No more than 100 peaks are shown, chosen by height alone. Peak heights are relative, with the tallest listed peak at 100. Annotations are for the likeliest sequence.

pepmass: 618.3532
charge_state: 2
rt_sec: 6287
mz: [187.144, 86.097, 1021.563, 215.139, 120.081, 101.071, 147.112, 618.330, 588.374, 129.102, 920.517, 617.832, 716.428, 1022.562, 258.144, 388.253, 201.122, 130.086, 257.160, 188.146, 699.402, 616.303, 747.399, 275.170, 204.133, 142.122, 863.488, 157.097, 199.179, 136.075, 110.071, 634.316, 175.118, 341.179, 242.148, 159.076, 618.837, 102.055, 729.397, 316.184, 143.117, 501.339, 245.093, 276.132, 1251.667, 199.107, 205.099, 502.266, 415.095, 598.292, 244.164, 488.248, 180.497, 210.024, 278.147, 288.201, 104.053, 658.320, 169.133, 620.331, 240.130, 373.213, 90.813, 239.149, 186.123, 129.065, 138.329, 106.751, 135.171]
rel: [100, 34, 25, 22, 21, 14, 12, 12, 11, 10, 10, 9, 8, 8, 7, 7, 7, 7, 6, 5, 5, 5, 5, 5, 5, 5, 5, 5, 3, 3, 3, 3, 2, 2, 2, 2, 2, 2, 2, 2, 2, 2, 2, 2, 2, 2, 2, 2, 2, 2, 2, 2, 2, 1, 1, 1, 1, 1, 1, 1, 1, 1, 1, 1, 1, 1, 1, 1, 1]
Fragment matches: y1 at 147.112, y2 at 275.170, y3 at 388.253, y4 at 501.339, y5 at 588.374, y6 at 716.428, y7 at 863.488, y8 at 920.517, y9 at 1021.563, b2 at 215.139, b3 at 316.184, b4 at 373.213, y1-H2O at 129.102, y1-NH3 at 130.086, y2-H2O at 257.160, y2-NH3 at 258.144, y6-NH3 at 699.402, b5-H2O at 502.266, a2 at 187.144, int. TG at 159.076, int. SL at 201.122, int. GF at 205.099, int. IQ at 242.148, int. FQ at 276.132, L/I immonium at 86.097, Q immonium at 101.071, F immonium at 120.081, a2+i at 188.146, y9+i at 1022.562
Assignment: TITGFQSLIQK [99%]
Modifications: none | Formula: C56H94N14O17 | Theoretical neutral mass: 1234.6921 Da | Intensity explained: 77% | Backbone bonds with an ion: 9 of 10 | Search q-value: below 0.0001 | Species: Mus musculus | Neutral mass: 1234.692 Da | Order not fixed by the main ion series: T1-I2

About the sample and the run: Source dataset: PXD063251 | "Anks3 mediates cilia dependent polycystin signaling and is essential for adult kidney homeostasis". The biological source of the sample is Mus musculus. The peptides result from digestion with trypsin. Source instrument: Q Exactive Plus.